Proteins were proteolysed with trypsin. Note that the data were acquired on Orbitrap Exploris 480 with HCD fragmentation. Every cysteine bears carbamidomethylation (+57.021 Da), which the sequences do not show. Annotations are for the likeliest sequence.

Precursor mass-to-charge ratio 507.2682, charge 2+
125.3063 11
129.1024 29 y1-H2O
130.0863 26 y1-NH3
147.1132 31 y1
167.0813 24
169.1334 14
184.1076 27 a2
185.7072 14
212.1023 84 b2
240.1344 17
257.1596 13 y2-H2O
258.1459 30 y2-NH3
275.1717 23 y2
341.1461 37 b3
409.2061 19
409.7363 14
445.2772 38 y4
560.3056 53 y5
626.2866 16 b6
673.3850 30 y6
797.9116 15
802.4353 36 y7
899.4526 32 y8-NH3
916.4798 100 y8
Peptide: PNEIDGLQK
ID confidence: 0.99
Runners-up: none
Modified residues: none
Chemical formula: C43H72N12O16
Calculated mass: 1012.5189 Da
Bond coverage: 8 of 8
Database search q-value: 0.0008
Stretches of unproven order: none